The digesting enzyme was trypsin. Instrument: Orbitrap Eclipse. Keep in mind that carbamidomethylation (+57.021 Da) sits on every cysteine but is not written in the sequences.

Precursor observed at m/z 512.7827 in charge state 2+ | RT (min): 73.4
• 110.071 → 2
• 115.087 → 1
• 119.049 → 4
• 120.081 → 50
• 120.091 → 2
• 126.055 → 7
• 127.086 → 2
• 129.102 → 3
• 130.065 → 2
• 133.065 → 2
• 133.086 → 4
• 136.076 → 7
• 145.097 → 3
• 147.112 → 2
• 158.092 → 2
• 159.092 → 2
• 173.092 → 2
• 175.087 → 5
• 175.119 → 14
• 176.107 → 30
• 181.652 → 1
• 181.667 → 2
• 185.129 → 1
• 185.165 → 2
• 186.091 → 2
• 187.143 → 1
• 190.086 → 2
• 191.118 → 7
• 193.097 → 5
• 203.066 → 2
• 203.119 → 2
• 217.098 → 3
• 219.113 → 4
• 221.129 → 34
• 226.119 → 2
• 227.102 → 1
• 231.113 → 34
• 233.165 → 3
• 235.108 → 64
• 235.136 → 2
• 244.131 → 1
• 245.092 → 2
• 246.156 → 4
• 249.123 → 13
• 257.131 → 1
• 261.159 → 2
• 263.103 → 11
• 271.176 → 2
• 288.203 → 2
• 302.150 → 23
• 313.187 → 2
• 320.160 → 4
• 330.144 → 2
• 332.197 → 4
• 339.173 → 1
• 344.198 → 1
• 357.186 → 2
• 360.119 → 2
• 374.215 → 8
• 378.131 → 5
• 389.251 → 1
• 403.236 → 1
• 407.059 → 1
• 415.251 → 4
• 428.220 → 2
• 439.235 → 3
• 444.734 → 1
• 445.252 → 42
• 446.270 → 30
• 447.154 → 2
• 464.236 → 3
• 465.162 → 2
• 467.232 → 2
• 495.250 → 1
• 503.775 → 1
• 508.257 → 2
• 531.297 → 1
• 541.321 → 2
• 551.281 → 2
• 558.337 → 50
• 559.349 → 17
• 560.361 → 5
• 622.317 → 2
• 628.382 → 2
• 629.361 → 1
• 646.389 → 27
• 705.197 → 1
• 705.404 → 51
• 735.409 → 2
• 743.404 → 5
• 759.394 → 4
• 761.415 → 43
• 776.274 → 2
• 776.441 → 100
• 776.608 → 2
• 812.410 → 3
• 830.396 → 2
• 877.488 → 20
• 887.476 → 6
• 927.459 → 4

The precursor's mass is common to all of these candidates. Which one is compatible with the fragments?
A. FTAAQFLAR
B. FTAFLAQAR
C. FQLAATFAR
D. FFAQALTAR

B
Matched ions (b and y): 7 for A, 11 for B, 4 for C and 3 for D.

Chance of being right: 0.99
Annotation: 120.08: F immonium; 145.10: TA-28 internal; 158.09: y1-17; 173.09: TA internal; 175.12: y1; 185.13: LA internal; 191.12: AF-28 internal; 219.11: AF internal; 221.13: a2; 231.11: b2-18; 233.17: FL-28 internal; 246.16: y2; 249.12: b2; 261.16: FL internal; 302.15: b3-18; 313.19: LAQ internal; 320.16: b3; 332.20: AFL internal; 357.19: y3-17; 374.22: y3; 403.24: AFLA internal; 439.24: a4; 445.25: y4; 467.23: b4; 503.78: precursor-18^2+; 558.34: y5; 705.40: y6; 776.44: y7; 877.49: y8
Probably mixed in: DFDSLGTLR/2 at m/z 512.26, with 263.10: b2; 288.20: y2; 378.13: b3; 389.25: y3; 446.27: y4; 465.16: b4; 646.39: y6; 761.42: y7